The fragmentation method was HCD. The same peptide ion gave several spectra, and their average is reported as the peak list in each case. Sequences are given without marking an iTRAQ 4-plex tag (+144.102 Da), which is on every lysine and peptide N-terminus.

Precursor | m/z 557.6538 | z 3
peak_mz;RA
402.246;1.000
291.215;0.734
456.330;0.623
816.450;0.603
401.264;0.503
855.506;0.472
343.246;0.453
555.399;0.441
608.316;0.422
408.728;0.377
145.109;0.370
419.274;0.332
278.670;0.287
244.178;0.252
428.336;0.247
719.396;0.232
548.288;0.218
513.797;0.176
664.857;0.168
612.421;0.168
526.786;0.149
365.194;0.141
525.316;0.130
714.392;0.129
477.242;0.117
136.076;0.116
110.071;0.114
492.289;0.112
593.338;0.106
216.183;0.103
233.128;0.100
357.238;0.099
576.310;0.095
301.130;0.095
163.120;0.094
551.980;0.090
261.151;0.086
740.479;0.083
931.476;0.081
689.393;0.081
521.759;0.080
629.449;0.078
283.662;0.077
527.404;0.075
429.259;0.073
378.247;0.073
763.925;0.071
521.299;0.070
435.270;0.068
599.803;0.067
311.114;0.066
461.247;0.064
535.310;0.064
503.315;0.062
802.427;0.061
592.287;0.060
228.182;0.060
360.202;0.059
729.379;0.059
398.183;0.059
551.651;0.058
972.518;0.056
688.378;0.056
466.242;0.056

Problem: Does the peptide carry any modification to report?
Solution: No, there is none to report.

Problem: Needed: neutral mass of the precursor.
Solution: M = (m/z − 1.00728) × 3 = 1669.940 Da.

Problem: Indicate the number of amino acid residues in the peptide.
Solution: 12 amino acid residues.

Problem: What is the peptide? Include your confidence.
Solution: VVIVGQDPYHQK (0.99)

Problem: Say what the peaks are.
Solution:
m/z 110.071: immonium H
m/z 136.076: immonium Y
m/z 145.109: tag ion
m/z 216.183: a1
m/z 244.178: b1
m/z 278.670: y3++
m/z 291.215: y1
m/z 301.130: int(YH)
m/z 343.246: b2
m/z 360.202: y4++
m/z 398.183: int(PYH)
m/z 401.264: y2-H2O
m/z 402.246: y2-NH3
m/z 408.728: y5++
m/z 419.274: y2
m/z 428.336: a3
m/z 456.330: b3
m/z 466.242: y6++
m/z 521.759: y7-NH3++
m/z 527.404: a4
m/z 551.651: precursor-H2O+++
m/z 551.980: precursor-NH3+++
m/z 555.399: b4
m/z 599.803: y9-NH3++
m/z 608.316: y9++
m/z 612.421: b5
m/z 664.857: y10++
m/z 714.392: y11++
m/z 719.396: y4
m/z 740.479: b6
m/z 816.450: y5
m/z 855.506: b7
m/z 931.476: y6

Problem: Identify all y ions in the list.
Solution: y1, y2, y3, y4, y5, y6, y9, y10 and y11.